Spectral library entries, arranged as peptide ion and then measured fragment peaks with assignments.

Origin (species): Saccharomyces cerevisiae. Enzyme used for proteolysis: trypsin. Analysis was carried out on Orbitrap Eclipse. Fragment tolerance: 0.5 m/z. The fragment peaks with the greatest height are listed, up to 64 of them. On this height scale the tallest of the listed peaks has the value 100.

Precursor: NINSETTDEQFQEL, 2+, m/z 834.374
371.2 8 y3-H2O
375.1 7
439.2 4
517.4 8
519.0 5
536.2 4 y4
540.2 6 b5-H2O
558.3 9 b5
602.3 4
648.4 6
649.3 7
659.4 12 b6
661.2 6
664.3 15 y5
665.5 5 y5 isotope
670.4 16
733.9 27
760.4 38 b7
768.8 41
784.8 23
798.4 28
802.3 24
815.8 35
816.4 100
817.3 41
875.4 15 b8
878.4 6
890.6 5
908.3 10 y7
908.7 8
909.3 7
946.6 5
948.1 7
951.2 6
987.3 5 b9-NH3
996.6 15
1001.6 5
1004.4 12 b9
1009.5 17 y8
1010.5 9 y8 isotope
1047.6 7
1051.5 6
1065.5 8
1073.1 6
1088.7 7
1110.5 33 y9
1111.6 12 y9 isotope
1127.5 6
1132.5 21 b10
1133.5 5 b10 isotope
1150.6 5
1210.7 9
1211.7 18
1212.7 5
1221.6 4 y10-H2O
1226.6 13
1227.6 8
1279.5 17 b11
1280.6 6 b11 isotope
1298.6 10
1326.7 5 y11
1338.7 4
1407.6 7 b12
1484.8 4
How sure: 99%